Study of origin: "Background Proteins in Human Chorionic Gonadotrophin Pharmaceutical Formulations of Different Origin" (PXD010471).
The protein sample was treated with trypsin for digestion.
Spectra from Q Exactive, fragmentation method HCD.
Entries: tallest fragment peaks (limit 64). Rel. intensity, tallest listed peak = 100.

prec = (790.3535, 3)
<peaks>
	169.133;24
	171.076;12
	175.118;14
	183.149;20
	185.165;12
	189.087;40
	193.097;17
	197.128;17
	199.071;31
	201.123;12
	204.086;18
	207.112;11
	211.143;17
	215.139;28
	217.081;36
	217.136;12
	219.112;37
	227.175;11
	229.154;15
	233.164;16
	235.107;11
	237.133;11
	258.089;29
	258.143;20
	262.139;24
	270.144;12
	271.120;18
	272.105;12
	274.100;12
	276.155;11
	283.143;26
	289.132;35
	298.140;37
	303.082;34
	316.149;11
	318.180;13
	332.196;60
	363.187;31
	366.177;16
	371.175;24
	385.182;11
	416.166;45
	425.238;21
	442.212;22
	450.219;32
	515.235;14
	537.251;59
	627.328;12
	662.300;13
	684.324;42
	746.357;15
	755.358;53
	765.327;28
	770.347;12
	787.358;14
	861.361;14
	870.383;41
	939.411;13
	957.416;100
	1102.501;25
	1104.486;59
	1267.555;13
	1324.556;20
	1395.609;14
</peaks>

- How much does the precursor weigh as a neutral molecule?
  Evaluating 3 × (m/z − 1.00728) gives 2368.039 Da.

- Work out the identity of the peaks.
  262.14 → y2
363.19 → y3
450.22 → y4
537.25 → y5
684.32 → y6
755.36 → y7
870.38 → y8
957.42 → y9
1104.49 → y10
1267.56 → y11
1324.56 → y12
1395.61 → y13
217.08 → b2
316.15 → b3
861.36 → b7
1102.50 → b10
939.41 → y9-18
199.07 → b2-18
298.14 → b3-18
189.09 → a2
201.12 → int(TV)
207.11 → int(FS-28)
219.11 → int(AF)
235.11 → int(FS)
258.09 → int(PC[Carbamidomethyl])
289.13 → int(C[Carbamidomethyl]K)
371.18 → int(PC[Carbamidomethyl]L)
442.21 → int(PC[Carbamidomethyl]LA)
662.30 → int(PC[Carbamidomethyl]LAGY)

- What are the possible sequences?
  DTVC[Carbamidomethyl]KPC[Carbamidomethyl]LAGYFSDAFSSTDK, 99%

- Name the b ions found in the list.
  b2, b3, b7 and b10.